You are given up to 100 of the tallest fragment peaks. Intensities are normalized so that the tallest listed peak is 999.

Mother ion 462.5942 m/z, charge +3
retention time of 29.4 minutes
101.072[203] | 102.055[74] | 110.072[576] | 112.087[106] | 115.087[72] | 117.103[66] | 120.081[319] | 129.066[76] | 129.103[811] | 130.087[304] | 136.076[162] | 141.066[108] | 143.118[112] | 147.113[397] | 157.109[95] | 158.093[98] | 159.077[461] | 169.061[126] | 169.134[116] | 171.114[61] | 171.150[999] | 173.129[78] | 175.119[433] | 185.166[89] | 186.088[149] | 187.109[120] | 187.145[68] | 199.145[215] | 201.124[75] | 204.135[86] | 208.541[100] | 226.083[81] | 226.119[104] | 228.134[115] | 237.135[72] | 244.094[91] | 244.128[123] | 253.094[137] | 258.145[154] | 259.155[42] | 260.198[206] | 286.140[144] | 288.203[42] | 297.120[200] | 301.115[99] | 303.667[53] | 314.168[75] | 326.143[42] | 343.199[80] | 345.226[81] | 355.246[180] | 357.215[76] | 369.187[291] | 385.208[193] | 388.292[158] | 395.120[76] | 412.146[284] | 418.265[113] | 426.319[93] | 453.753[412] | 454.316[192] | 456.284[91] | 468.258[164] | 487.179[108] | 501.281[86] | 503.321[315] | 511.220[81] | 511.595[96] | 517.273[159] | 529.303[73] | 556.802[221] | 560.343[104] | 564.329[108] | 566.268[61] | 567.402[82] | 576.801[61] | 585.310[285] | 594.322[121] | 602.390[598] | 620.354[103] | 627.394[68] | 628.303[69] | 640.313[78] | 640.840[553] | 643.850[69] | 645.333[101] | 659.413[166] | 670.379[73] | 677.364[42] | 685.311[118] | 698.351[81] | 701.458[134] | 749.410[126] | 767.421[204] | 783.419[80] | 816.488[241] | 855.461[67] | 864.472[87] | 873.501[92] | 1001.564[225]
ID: VVE[Carbamidomethyl]GQDVVDKIK (moderate)
Ion assignments: 101.072 is imm(Q), 129.103 is y1-H2O, 130.087 is y1-NH3, 147.113 is y1, 171.150 is a2, 199.145 is b2, 260.198 is y2, 301.115 is int. GQD, 343.199 is int. VDK, 357.215 is a3, 385.208 is b3, 388.292 is y3, 456.284 is int. VDKI, 487.179 is int. E[Carbamidomethyl]GQD, 501.281 is y9(2+), 503.321 is y4, 585.310 is y10-H2O(2+), 594.322 is y10(2+), 602.390 is y5, 643.850 is y11(2+), 685.311 is b6, 701.458 is y6, 816.488 is y7, 1001.564 is y9

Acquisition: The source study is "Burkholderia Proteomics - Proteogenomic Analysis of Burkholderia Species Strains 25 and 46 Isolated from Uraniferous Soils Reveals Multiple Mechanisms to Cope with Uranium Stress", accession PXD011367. Taxonomy: Burkholderia sp. H5.7(2011). Sample details: strain: SRS-46; genome: SAMN08567954; material: cells; treatment: untreated (no uranium); dose: 0 µM uranium; time: 1 day; medium: 4 M medium with 0.04% yeast extract. The proteins had been digested by trypsin. The spectra were recorded on Q Exactive.